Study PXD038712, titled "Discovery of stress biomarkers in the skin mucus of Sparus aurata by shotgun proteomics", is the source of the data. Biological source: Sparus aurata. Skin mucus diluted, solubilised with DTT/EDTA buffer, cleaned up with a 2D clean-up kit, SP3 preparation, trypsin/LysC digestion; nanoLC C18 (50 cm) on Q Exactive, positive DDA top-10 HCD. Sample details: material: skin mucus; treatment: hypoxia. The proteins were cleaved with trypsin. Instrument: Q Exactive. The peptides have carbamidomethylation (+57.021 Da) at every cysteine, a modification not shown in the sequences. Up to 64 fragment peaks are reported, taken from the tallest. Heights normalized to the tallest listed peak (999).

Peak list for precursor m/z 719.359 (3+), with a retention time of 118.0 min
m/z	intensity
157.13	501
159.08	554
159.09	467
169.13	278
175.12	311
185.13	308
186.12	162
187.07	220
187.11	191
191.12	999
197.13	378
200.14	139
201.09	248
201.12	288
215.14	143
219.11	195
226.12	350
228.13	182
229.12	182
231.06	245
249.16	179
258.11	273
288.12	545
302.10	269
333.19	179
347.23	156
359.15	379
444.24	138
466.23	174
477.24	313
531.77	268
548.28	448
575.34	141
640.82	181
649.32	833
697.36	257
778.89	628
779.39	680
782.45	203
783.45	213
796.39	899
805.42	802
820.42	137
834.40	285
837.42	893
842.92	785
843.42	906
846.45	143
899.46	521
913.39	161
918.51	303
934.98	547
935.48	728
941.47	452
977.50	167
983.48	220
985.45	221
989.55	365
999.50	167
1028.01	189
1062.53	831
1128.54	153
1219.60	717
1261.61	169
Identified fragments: 175.12 (y1 +R) | 477.24 (y5) | 548.28 (y6 +A) | 649.32 (y7 +T) | 796.39 (y8 +F) | 640.82 (y12²⁺) | 697.36 (y13²⁺ +L) | 778.89 (y14²⁺ +Y) | 842.92 (y15²⁺ +Q) | 899.46 (y16²⁺ +L) | 934.98 (y17²⁺ +A) | 999.50 (y18²⁺ +E) | 1028.01 (y19²⁺ +G) | 159.08 (b2 +TG) | 288.12 (b3 +E) | 359.15 (b4 +A) | 1261.61 (b11) | 834.40 (y15-NH3²⁺) | 258.11 (int GEA) | 779.39 (y14²⁺ isotope) | 843.42 (y15²⁺ isotope) | 935.48 (y17²⁺ isotope)
Peptide candidates:
* TGEALQYLRDNVFTASAGSR: 0.90
Modifications: none; Matched intensity: 45%; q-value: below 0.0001; Neutral mass: 2155.055 Da; Order not shown by the fragments: R9-N11, S16-S19